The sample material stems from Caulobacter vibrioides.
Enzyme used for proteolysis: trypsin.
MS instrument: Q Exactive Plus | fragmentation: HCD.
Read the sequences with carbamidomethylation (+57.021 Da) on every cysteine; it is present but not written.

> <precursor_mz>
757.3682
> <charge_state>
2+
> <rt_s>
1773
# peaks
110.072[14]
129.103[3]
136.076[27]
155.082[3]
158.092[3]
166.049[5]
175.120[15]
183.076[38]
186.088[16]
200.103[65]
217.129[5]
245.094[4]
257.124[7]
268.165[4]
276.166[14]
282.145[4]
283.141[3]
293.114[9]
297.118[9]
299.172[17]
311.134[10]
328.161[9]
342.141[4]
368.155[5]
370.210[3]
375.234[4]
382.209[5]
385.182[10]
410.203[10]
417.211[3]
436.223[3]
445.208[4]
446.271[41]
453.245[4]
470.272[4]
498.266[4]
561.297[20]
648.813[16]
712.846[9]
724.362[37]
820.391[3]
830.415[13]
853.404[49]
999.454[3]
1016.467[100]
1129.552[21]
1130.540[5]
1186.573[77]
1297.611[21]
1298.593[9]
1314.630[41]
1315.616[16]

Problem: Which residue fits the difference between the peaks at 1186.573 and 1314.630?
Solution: Spacing 128.057 -> glutamine (Q), residue mass 128.059.

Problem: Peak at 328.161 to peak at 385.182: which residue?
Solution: The residue mass of glycine (G) is 57.021, which matches the gap of 57.021.

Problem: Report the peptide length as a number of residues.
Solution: It has 13 residues.

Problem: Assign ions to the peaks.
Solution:
* 136.08 = immonium Y
* 158.09 = y1-17
* 175.12 = y1
* 183.08 = b2-17
* 186.09 = int. QG
* 200.10 = b2
* 257.12 = int. QQ
* 276.17 = y2
* 293.11 = int. YE
* 299.17 = int. QGL
* 311.13 = b3-17
* 328.16 = b3
* 368.16 = b4-17
* 375.23 = y3
* 385.18 = b4
* 446.27 = y4
* 470.27 = a5
* 498.27 = b5
* 561.30 = y5
* 648.81 = y11-18(2+)
* 712.85 = y12-18(2+)
* 724.36 = y6
* 853.40 = y7
* 1016.47 = y8
* 1129.55 = y9
* 1186.57 = y10
* 1297.61 = y11-17
* 1314.63 = y11

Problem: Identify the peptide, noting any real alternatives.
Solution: {"AQQGLYEYDAVTR": 0.99}

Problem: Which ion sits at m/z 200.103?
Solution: It is b2 at m/z 200.103: the first 2 residues (AQ), charge 1+.

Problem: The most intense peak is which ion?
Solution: m/z 1016.467 corresponds to y8, i.e. the last 8 residues (YEYDAVTR), charge 1+.

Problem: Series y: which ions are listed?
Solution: y1, y2, y3, y4, y5, y6, y7, y8, y9, y10 and y11.

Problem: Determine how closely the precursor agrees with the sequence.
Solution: A theoretical m/z of 757.3677 puts the error at +0.6 ppm.